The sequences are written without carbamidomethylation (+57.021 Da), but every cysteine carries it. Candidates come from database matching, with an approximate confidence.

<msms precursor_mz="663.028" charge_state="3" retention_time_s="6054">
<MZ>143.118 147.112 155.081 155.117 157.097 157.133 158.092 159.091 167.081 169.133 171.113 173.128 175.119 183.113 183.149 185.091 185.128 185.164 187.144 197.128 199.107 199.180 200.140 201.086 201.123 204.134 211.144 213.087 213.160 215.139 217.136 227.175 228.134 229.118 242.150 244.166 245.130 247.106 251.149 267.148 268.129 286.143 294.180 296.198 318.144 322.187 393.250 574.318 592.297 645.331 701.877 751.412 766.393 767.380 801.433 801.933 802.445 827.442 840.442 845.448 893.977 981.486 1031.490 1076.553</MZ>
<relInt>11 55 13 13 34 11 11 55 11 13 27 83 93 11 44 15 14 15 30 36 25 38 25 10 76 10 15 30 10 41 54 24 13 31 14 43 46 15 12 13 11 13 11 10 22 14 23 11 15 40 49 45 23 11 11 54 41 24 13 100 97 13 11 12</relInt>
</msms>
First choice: VTPSTVLLQVLEDTCRR (confidence 99%)
PTMs: only the fixed ones
Intensity explained: 38%
Backbone bonds with an ion: 8 of 16
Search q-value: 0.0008
Protein: Tether containing UBX domain for GLUT4 (ASPSCR1, Q9BZE9)
Residues: 26-42
Annotation: y14^2 at 845.45 | y15^2 at 893.98 | y1 at 175.12 | a2 at 173.13 | b2 at 201.12 | y13^2 at 801.93 | y11^2 at 701.88 | y12^2 at 751.41 | y10^2 at 645.33 | y4 at 592.30 | b2-18 at 183.11 | y8-17 at 1031.49 | y1-17 at 158.09

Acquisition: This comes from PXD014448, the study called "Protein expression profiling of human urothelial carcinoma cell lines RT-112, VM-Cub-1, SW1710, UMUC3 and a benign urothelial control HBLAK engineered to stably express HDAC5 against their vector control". Sample: Homo sapiens. Cells lysed in urea/thiourea/CHAPS buffer, proteins stacked in acrylamide gel, in-gel trypsin digestion; label-free LC-MS on Ultimate 3000 RSLC with 2 h gradient and Q Exactive Plus, data-dependent top10; MaxQuant LFQ. Proteolysis was carried out with trypsin. Fragmentation method: HCD.